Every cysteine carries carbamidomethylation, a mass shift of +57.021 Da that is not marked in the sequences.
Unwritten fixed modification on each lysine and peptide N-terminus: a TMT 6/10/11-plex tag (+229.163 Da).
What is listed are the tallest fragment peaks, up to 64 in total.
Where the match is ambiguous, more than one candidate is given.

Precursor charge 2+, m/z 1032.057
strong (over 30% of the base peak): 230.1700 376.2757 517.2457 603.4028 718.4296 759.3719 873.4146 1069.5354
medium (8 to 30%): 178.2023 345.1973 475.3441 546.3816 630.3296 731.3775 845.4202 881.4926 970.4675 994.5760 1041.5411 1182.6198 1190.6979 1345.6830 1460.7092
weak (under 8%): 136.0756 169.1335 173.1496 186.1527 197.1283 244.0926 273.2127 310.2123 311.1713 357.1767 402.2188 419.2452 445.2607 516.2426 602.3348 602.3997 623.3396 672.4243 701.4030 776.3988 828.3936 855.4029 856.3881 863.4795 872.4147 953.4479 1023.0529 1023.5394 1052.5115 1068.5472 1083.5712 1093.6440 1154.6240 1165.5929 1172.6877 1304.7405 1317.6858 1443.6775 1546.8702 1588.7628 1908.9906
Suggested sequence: DGDLENPVLYN[+0.9840]GAVK (near certain, 99%)
Modified residues: deamidation on N11
Share of listed intensity explained: 91%
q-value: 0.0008
Taxon: Mus musculus
Measured neutral mass: 2062.099 Da
Peak identities:
- 136.0756: Y immonium
- 169.1335: int. PV-CO
- 197.1283: int. PV
- 230.1700: intact tag
- 244.0926: int. EN
- 310.2123: int. PVL
- 311.1713: int. NPV
- 345.1973: b1
- 357.1767: int. LEN
- 376.2757: y1
- 402.2188: b2
- 475.3441: y2
- 517.2457: b3
- 546.3816: y3
- 602.3348: a4
- 603.4028: y4
- 630.3296: b4
- 701.4030: y5-NH3
- 718.4296: y5
- 731.3775: a5
- 759.3719: b5
- 845.4202: a6
- 855.4029: b6-H2O
- 856.3881: b6-NH3
- 873.4146: b6
- 881.4926: y6
- 953.4479: b7-NH3
- 970.4675: b7
- 994.5760: y7
- 1023.0529: precursor-H2O++
- 1023.5394: precursor-NH3++
- 1041.5411: a8
- 1052.5115: b8-NH3
- 1069.5354: b8
- 1093.6440: y8
- 1154.6240: a9
- 1165.5929: b9-NH3
- 1182.6198: b9
- 1190.6979: y9
- 1304.7405: y10
- 1317.6858: a10
- 1345.6830: b10
- 1443.6775: b11-NH3
- 1460.7092: b11
- 1546.8702: y12
- 1588.7628: b13

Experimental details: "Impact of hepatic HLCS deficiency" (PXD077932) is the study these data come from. The biological source of the sample is Mus musculus. Recorded for this sample: run type: fraction series; material: liver; genotype: Hlcs floxed; time: 24 h fasted; tmt mix: eGFP-injected control and iCre-injected Hlcs liver knockout; fraction: 19. For digestion, trypsin was used. Peptides were fragmented with HCD and the spectra were recorded on Orbitrap Fusion Lumos.